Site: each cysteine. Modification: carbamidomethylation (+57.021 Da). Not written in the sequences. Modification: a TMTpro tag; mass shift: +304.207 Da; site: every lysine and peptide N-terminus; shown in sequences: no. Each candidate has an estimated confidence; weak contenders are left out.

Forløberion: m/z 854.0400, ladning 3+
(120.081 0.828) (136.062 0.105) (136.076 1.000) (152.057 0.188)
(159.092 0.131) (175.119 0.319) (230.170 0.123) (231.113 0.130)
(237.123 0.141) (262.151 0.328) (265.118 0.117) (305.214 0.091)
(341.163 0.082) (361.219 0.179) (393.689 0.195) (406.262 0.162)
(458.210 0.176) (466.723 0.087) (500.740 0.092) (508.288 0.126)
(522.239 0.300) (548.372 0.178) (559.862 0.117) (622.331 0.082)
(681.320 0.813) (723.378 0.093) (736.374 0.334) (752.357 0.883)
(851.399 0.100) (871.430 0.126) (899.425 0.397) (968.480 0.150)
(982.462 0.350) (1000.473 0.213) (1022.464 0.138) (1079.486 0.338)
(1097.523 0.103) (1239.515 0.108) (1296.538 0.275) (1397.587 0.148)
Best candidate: TCDAFTYTGCGGNDNNFVSR
Confidence: secure
Mass error: -3.8 ppm
Explained intensity: 77%
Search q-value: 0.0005
Residues whose order the peaks leave open: C2-D3, G12-N13
Fragment annotation: 136.076 Y immonium; 752.357 b4; 120.081 F immonium; 681.320 b3; 899.425 b5; 982.462 b6-H2O; 1079.486 y10; 736.374 y6; 262.151 y2; 175.119 y1; 1296.538 y12; 1000.473 b6; 361.219 y3; 406.262 b1; 1397.587 y13; 237.123 TY-CO internal; 1022.464 y9; 871.430 a5; 508.288 y4; 265.118 TY internal; 1239.515 y11; 851.399 y7; 305.214 intact tag; 622.331 y5

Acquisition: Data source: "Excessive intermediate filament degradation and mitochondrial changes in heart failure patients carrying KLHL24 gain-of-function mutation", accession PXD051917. Material from Homo sapiens was analysed. The digesting enzyme was trypsin. Acquisition: HCD on Orbitrap Exploris 480.